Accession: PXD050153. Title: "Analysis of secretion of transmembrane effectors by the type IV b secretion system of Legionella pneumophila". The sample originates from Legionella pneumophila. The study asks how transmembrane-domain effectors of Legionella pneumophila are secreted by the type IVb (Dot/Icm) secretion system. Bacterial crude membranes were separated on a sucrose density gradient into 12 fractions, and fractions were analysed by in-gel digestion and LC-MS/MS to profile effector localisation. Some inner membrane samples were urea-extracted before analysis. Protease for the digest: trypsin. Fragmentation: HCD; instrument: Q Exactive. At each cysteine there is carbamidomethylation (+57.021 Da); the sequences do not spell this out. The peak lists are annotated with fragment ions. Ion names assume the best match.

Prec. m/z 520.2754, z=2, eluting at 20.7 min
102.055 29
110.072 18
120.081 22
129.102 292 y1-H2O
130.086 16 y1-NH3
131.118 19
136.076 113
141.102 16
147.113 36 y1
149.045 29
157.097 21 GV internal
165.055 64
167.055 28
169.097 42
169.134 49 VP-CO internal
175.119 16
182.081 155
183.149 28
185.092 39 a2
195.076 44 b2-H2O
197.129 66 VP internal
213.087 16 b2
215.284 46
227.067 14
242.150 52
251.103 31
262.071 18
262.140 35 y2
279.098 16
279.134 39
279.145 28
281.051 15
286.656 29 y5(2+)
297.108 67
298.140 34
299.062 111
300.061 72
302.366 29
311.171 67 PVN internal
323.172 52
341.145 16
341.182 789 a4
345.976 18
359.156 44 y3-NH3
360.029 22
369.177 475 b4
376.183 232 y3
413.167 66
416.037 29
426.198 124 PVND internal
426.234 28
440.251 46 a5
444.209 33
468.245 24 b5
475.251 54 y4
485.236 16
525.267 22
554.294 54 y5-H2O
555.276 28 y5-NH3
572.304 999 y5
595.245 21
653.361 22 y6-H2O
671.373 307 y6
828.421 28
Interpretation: (-17.03)-QTGVVPVNDK
Reliability: firm
Also possible: -
Modifications: cyclisation to pyroglutamate on the N-terminus | Formula: C45H74N12O16 | Monoisotopic mass: 1038.5346 Da | Precursor mass error: +1.6 ppm | Cleavages seen: 7 of 9 | Measured neutral mass: 1038.536 Da | Residues whose order the peaks leave open: Q1-T2, G3-V4